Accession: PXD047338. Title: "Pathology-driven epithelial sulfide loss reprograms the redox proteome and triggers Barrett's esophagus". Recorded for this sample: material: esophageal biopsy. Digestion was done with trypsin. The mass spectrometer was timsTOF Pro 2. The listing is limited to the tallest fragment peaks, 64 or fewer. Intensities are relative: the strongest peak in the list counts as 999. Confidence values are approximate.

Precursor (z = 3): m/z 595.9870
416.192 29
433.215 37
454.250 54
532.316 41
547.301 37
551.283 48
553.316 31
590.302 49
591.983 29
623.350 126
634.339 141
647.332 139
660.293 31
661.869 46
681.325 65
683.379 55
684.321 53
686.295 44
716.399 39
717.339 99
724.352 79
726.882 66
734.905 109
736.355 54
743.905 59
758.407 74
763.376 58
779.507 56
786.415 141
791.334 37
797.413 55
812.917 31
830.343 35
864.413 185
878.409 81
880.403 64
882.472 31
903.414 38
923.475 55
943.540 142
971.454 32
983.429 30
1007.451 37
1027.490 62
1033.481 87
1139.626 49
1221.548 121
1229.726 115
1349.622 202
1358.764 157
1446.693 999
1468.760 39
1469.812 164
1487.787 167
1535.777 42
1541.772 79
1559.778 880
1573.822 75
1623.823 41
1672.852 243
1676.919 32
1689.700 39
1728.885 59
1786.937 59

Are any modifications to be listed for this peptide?
None to report.

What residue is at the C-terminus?
Lysine (K).

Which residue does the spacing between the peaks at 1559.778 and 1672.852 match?
The gap comes to 113.074. The residue that fits is leucine or isoleucine (L/I), residue mass 113.084.

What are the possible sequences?
ILLPKDVEDESTGLEK
How sure: firm, 99%
Close rivals: none

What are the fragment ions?
1446.693 = y13 | 1559.778 = y14 | 1672.852 = y15 | 634.339 = y6 | 1221.548 = y11 | 878.409 = y8 | 1541.772 = y14-18 | 763.376 = y7 | 779.507 = b7 | 684.321 = internal PKDVED | 547.301 = y5 | 1007.451 = y9

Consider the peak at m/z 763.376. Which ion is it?
Ion y7 is the peak at m/z 763.376: the last 7 residues (ESTGLEK), charge 1+.

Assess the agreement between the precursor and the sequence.
The m/z calculates to 595.9875, so the error is -0.9 ppm.

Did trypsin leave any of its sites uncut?
Yes: after K5 (1 in all).

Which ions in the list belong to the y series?
y5, y6, y7, y8, y9, y11, y13, y14 and y15.